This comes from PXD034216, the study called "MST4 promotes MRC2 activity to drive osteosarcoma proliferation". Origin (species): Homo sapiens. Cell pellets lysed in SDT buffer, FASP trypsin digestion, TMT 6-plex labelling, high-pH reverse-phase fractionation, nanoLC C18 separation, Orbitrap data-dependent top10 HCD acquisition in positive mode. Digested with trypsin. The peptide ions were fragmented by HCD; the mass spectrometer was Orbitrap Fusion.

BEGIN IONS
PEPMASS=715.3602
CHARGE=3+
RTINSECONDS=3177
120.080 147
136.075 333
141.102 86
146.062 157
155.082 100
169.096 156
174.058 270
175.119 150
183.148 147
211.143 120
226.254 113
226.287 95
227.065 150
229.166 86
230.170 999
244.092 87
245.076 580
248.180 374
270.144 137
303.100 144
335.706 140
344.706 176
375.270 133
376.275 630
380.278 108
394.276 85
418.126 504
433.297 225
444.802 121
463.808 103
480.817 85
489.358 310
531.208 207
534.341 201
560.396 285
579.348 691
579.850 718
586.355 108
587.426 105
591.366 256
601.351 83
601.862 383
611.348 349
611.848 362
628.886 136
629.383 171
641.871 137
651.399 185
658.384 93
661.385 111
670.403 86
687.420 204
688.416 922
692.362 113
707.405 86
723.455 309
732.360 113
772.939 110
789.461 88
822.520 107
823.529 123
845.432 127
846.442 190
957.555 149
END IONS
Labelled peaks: tag ion (230.170) | y5 (688.416) | y1 (376.275) | b3 (418.126) | b1 (174.058) | y4 (591.366) | y2 (433.297) | b4 (531.208) | y3 (534.341) | a1 (146.062) | y8 (957.555) | b2 (303.100) | y5-H2O++ (335.706) | PAT internal (270.144) | y6 (789.461) | y5-H2O (670.403)
Peptide matches:
- [+42.0106]-MEDLVQDGVASPATPGTGK[+229.1629] (confidence 0.99)
Modifications: acetylation on the N-terminus and a TMT 6/10/11-plex tag on K19
Formula: C88[13C]4H151N22[15N]O33S
Matched intensity: 36%
Bond coverage: 11 of 18
Taxon: Homo sapiens
Stretches of unproven order: V5-S11, P12-A13